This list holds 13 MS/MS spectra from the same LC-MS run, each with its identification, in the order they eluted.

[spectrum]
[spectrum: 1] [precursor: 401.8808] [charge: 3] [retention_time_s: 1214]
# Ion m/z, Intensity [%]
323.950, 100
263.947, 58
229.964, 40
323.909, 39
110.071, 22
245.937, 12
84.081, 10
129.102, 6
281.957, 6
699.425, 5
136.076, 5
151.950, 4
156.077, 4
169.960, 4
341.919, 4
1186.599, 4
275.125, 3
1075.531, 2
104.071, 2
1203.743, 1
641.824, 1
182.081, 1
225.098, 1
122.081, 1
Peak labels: 84.081: imm. K-17 | 110.071: imm. H | 136.076: imm. Y | 182.081: y1 | 1075.531: y8
Leading candidate: KAKHYHKEY (prob. 0.90)
PTMs: none | Precursor error: +0.8 ppm

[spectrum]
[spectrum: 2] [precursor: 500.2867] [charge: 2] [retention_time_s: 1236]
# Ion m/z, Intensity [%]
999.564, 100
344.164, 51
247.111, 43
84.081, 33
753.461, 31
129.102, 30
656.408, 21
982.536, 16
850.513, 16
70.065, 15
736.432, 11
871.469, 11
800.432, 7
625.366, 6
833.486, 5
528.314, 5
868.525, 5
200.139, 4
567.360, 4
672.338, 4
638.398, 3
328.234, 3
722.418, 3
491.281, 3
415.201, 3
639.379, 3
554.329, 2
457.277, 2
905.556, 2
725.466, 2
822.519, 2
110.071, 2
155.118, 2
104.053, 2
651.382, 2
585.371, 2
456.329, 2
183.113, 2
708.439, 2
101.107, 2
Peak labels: 70.065: imm. P | 84.081: imm. K-17 | 101.107: a1 | 104.053: imm. M | 183.113: b2-17 | 200.139: b2 | 247.111: y2 | 328.234: b3 | 344.164: y3 | 415.201: y4 | 456.329: b4 | 457.277: internal AKKE | 491.281: prec-18^2 | 567.360: b5-18 | 585.371: b5 | 638.398: b6-18 | 639.379: b6-17 | 656.408: b6 | 672.338: y6 | 725.466: a7 | 736.432: b7-17 | 753.461: b7 | 800.432: y7 | 822.519: a8 | 833.486: b8-17 | 850.513: b8 | 871.469: y8 | 999.564: prec
Leading candidate: KAKKEAPPM (prob. 0.99)
PTMs: none | Precursor error: +0.6 ppm

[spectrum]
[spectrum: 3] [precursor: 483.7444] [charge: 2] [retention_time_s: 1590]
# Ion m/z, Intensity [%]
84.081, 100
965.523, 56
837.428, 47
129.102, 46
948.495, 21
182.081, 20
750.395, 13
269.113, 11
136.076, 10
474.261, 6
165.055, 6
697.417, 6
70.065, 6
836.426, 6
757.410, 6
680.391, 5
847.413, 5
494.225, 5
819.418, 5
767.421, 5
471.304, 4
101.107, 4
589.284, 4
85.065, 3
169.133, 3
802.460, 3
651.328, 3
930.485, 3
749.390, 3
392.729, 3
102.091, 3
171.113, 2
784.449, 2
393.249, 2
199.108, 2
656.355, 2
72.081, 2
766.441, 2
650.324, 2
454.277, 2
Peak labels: 70.065: imm. P | 72.081: imm. V | 136.076: imm. Y | 182.081: y1 | 589.284: b6
Leading candidate: AAAHTHPVY (prob. 0.90)
PTMs: none | Precursor error: +2.4 ppm
Probably co-isolated: KSVRPGASY, charge 2, m/z 482.76; its peaks: 269.113: y2 | 471.304: b4 | 494.225: y5 | 650.324: y6 | 749.390: y7 | 836.426: y8

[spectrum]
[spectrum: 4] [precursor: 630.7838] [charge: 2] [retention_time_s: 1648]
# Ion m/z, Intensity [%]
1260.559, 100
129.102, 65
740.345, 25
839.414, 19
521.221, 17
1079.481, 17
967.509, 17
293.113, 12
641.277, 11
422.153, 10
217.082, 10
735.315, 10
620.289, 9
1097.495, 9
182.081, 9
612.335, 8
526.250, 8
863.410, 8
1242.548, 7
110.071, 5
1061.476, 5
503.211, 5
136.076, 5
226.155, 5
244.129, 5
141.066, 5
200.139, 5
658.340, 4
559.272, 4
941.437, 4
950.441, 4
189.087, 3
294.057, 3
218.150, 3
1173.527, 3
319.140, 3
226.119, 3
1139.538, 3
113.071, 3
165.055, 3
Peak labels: 136.076: imm. Y | 182.081: y1 | 189.087: b2 | 293.113: y2-18 | 526.250: y4 | 620.289: b7 | 641.277: y5 | 735.315: b8 | 863.410: b9 | 950.441: b10 | 1061.476: b11-18 | 1079.481: b11 | 1173.527: y11 | 1260.559: prec
Leading candidate: STSSSLGDKSEY (prob. 0.99)
PTMs: none | Precursor error: +1.0 ppm

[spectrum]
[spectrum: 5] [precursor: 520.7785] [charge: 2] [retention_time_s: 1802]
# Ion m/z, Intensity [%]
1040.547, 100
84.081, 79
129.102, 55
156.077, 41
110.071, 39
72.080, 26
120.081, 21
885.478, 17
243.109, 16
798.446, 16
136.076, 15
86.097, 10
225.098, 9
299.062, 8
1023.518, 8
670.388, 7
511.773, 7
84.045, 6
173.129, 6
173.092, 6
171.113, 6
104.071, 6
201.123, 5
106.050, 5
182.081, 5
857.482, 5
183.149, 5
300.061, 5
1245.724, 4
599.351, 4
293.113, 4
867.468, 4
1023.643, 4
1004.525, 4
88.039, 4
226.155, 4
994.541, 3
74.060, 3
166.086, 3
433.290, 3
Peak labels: 84.045: imm. E-18 | 86.097: imm. L/I | 110.071: imm. H | 156.077: y1 | 173.129: a2 | 201.123: b2 | 225.098: y2-18 | 243.109: y2 | 511.773: prec-18^2 | 599.351: b5 | 670.388: b6 | 798.446: b7 | 857.482: a8 | 867.468: b8-18 | 885.478: b8 | 1040.547: prec
Leading candidate: SIREIAQSH (prob. 0.99)
PTMs: none | Precursor error: +1.3 ppm

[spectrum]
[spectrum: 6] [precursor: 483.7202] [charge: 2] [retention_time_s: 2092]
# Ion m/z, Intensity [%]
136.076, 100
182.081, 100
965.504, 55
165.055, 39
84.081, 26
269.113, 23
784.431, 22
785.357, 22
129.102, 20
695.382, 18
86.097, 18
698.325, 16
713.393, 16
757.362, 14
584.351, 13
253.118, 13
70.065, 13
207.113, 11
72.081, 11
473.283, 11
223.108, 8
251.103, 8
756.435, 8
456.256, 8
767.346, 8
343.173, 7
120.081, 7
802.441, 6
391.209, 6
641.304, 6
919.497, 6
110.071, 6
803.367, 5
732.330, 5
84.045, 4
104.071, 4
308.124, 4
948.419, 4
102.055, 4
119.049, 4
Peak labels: 136.076: imm. Y | 182.081: y1 | 207.113: a2 | 251.103: y2-18 | 269.113: y2 | 308.124: y3-18 | 391.209: b3 | 641.304: b5 | 698.325: b6 | 732.330: y6 | 757.362: a7 | 767.346: b7-18 | 785.357: b7 | 803.367: y7
Leading candidate: YARYSGSY (prob. 0.99)
PTMs: none | Precursor error: +1.6 ppm

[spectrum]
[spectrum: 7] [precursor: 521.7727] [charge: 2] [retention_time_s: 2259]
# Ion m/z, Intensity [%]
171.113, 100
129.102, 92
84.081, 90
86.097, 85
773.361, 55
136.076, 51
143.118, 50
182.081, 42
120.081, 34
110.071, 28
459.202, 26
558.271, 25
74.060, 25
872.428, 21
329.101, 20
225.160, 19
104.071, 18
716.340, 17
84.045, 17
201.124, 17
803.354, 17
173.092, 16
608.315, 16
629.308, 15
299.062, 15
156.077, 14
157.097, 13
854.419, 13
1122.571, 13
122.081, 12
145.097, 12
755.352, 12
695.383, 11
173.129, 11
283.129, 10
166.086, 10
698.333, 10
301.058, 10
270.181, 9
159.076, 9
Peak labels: 110.071: imm. H | 143.118: a2 | 171.113: b2 | 201.124: y2-64 | 270.181: b3 | 459.202: y4 | 558.271: y5 | 629.308: y6 | 698.333: y7-18 | 716.340: y7 | 755.352: y8-18 | 773.361: y8 | 854.419: y9-18 | 872.428: y9
Leading candidate: VAVGSAVGHVM(+15.99) (prob. 0.99)
PTMs: oxidation on M11 | Precursor error: +3.0 ppm

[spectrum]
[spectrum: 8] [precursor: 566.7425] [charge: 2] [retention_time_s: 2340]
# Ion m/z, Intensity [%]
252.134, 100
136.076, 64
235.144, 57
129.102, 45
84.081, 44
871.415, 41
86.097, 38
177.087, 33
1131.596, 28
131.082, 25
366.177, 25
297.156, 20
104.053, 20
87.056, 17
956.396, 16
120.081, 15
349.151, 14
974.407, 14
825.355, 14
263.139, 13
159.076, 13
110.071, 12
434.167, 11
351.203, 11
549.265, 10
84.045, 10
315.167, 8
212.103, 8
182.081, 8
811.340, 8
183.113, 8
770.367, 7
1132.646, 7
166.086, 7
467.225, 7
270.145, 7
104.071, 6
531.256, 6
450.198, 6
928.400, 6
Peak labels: 84.045: imm. E-18 | 104.053: imm. M | 131.082: a2 | 136.076: imm. Y | 159.076: b2 | 177.087: y2 | 811.340: y7 | 825.355: b7 | 928.400: a8 | 956.396: b8 | 974.407: y8
Leading candidate: SAYERSMMSA (prob. 0.90)
PTMs: none | Precursor error: +1.4 ppm

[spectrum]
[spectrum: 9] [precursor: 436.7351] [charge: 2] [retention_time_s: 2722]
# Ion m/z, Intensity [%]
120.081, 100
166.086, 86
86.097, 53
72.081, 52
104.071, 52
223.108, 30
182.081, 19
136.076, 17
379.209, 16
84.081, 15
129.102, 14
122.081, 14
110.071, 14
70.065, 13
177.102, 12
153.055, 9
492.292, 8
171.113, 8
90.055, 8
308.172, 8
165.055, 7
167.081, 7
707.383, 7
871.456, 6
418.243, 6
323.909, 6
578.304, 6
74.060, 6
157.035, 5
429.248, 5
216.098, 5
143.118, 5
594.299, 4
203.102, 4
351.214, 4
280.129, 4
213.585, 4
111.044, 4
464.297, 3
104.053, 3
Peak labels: 74.060: imm. T | 86.097: imm. L/I | 110.071: imm. H | 120.081: imm. F | 143.118: a2 | 166.086: y1 | 171.113: b2 | 216.098: internal TGG | 223.108: y2 | 280.129: y3 | 308.172: b3 | 351.214: a4 | 379.209: b4 | 464.297: a5 | 492.292: b5 | 707.383: b8
Leading candidate: LGHAITGGF (prob. 0.99)
PTMs: none | Precursor error: +0.5 ppm

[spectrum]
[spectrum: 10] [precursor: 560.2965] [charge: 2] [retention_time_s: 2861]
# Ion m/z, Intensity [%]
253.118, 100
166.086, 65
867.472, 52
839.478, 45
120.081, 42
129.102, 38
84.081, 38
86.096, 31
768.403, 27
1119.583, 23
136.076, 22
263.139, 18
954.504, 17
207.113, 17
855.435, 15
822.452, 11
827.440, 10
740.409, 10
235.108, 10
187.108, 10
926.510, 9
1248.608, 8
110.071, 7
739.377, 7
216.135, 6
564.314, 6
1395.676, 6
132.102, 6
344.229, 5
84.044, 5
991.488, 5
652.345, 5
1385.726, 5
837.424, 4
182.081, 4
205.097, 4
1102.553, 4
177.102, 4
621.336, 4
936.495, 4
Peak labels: 84.081: imm. K-17 | 120.081: imm. F | 136.076: imm. Y | 166.086: y1 | 177.102: internal GF-28 | 187.108: internal VS | 205.097: internal GF | 216.135: b2 | 235.108: y2-18 | 253.118: y2 | 344.229: b3 | 564.314: b5 | 621.336: b6 | 740.409: a7 | 768.403: b7 | 839.478: a8 | 867.472: b8 | 926.510: a9 | 936.495: b9-18 | 954.504: b9 | 991.488: y9 | 1119.583: prec
Leading candidate: KSKGYGFVSF (prob. 0.99)
PTMs: none | Precursor error: +2.1 ppm

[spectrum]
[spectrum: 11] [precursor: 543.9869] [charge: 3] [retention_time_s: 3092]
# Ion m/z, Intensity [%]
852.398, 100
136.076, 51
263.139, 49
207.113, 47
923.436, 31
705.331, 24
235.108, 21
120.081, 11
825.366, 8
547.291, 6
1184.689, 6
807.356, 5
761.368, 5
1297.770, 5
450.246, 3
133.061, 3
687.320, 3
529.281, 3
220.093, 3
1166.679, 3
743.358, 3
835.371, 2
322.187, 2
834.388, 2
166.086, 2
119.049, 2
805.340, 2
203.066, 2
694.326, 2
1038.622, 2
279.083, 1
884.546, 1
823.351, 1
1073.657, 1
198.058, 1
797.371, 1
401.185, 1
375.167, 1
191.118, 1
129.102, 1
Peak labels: 133.061: y1 | 203.066: y2-17 | 220.093: y2 | 884.546: b8 | 1038.622: b10-18 | 1166.679: b11-18 | 1184.689: b11 | 1297.770: b12
Leading candidate: APPVRHLIATQLLSN (prob. 0.90)
PTMs: none | Precursor error: +1.6 ppm

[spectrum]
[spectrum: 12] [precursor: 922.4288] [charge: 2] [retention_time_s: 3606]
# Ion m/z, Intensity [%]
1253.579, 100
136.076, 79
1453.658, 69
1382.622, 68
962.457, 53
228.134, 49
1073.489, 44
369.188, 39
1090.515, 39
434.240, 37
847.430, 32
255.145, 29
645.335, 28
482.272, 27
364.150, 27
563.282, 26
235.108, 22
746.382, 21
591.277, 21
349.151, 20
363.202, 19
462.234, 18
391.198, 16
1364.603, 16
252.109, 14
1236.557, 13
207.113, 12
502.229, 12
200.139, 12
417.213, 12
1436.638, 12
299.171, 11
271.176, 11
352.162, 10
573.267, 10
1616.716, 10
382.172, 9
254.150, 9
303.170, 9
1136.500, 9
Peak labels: 136.076: imm. Y | 200.139: a3 | 207.113: internal YA-28 | 228.134: b3 | 235.108: internal YA | 252.109: internal NH | 255.145: y2 | 352.162: y3-17 | 363.202: a4 | 364.150: internal YAE | 369.188: y3 | 391.198: b4 | 434.240: a5 | 462.234: b5 | 482.272: y4 | 563.282: a6 | 573.267: b6-18 | 591.277: b6 | 645.335: y5 | 746.382: y6 | 847.430: y7 | 962.457: y8 | 1073.489: y9-17 | 1090.515: y9 | 1236.557: y10-17 | 1253.579: y10 | 1364.603: y11-18 | 1382.622: y11 | 1436.638: y12-17 | 1453.658: y12 | 1616.716: y13
Leading candidate: GGIYAEYQDTTYINHV (prob. 0.99)
PTMs: none | Precursor error: +0.3 ppm

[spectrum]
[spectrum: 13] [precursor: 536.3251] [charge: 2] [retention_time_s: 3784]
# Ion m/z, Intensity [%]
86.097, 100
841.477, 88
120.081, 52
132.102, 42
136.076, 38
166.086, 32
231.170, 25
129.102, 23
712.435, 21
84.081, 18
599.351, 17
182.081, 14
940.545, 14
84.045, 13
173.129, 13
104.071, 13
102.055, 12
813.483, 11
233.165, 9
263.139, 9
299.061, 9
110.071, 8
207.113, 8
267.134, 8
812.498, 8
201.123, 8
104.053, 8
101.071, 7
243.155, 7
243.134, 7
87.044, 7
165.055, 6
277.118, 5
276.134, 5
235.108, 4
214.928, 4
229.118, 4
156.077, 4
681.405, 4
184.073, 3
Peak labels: 84.045: imm. E-18 | 86.097: imm. L/I | 102.055: imm. E | 132.102: y1 | 173.129: a2 | 201.123: b2 | 229.118: internal EV | 231.170: y2 | 243.134: internal EI | 599.351: b5 | 712.435: b6 | 813.483: a7 | 841.477: b7 | 940.545: b8
Leading candidate: TVREIIEVL (prob. 0.99)
PTMs: none | Precursor error: +1.9 ppm

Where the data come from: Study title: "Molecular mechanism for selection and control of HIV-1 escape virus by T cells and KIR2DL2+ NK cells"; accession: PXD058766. Species listed for the study: Homo sapiens and Human immunodeficiency virus 1. The study examines how HLA-C*12:02-restricted CD8+ T cells select an HIV-1 Pol escape mutant (PolV472A) and how KIR2DL2+ NK cells recognise cells infected with it. HLA class I immunopeptidomes were profiled from CD4.221-C*12:02 cells infected with wild-type NL4-3 or the PolV472A mutant virus, each sample split into odd and even HPLC fraction pools. Sample details: strain: CD4.221-C*12:02; material: B lymphoblastoid cells; treatment: HIV-1 NL4-3 PolV472A infection; genotype: virus Pol V472A mutant; time: 3 days post infection; extract: HLA class I peptides (W6/32 immunoprecipitation); fraction: odd fraction pool. Enzyme field: none; sample not digested. The instrument was Q Exactive HF.